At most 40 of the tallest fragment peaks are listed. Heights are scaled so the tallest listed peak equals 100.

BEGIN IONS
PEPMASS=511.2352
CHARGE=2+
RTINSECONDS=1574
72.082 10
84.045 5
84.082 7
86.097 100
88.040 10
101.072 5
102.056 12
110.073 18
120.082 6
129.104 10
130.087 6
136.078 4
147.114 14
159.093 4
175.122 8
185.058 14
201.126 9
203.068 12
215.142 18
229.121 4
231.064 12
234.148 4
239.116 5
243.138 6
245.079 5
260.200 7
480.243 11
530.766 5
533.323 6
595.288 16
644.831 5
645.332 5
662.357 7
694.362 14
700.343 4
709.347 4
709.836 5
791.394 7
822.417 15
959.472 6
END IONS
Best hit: DDEESWIK
Estimated confidence: 98%
PTMs: none
Formula: C44H64N10O18
Monoisotopic mass: 1020.4400 Da
Precursor error: +15.5 ppm
Cleavages seen: 4 of 7
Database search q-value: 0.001
Source protein: Spectrin alpha chain, non-erythrocytic 1 (SPTAN1, Q13813)
Protein positions: 1774-1781
Protein's organism: Homo sapiens
Neutral mass: 1020.456 Da
Termini: one end was not made by the enzyme
Order not fixed by the main ion series: E4-W6
Assigned peaks:
imm. L/I 86.097
y1 147.114
imm. E 102.056
a2 203.068
b2 231.064
a1 88.040
y1-H2O 129.104
imm. K-NH3 84.082
y5 662.357
y2 260.200
y1-NH3 130.087
y5-NH3 645.332
internal DE 245.079
imm. E-H2O 84.045
imm. W 159.093

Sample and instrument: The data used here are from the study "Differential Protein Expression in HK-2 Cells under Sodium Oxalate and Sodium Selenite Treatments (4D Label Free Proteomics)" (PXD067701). Origin (species): Homo sapiens. Conditions of this sample: strain: HK-2; material: cells. Proteins were digested with trypsin. The measurements used Q Exactive as the mass spectrometer and HCD for fragmentation.